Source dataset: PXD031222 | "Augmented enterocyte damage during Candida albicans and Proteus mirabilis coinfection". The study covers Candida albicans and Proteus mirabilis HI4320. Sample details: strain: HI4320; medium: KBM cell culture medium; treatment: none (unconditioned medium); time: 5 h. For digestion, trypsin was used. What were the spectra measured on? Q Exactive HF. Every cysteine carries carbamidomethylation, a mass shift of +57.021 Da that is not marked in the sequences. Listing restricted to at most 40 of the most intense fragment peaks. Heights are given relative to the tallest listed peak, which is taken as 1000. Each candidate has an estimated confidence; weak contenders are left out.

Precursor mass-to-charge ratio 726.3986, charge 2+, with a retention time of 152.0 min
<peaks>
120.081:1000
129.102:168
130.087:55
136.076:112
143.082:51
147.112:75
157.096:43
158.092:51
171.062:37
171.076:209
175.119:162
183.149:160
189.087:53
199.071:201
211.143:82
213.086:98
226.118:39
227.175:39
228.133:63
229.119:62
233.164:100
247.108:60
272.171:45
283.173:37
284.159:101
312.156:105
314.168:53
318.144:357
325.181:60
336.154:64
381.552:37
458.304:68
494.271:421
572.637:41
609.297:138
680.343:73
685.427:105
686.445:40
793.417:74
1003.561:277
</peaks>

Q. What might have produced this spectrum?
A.
#1 STFIPILAN[Deamidated]TFAR - near certain, 99%

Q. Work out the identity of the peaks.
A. 175.119 y1+ | 494.271 y4+ | 609.297 y5+ | 680.343 y6+ | 793.417 y7+ | 1003.561 y9+ | 189.087 b2+ | 336.154 b3+ | 158.092 y1-NH3+ | 171.076 b2-H2O+ | 318.144 b3-H2O+ | 183.149 internal-IP-CO | 211.143 internal-IP | 227.175 internal-IL | 120.081 Imm-F

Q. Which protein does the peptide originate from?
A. Undecaprenyl-phosphate 4-deoxy-4-formamido-L-arabinose transferase (arnC, B4ETL6, Proteus mirabilis), residues 181 to 193.

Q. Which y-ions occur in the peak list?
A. y1, y4, y5, y6, y7 and y9.

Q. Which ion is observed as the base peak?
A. m/z 120.081 is assigned as Imm-F, that is, the immonium ion of phenylalanine.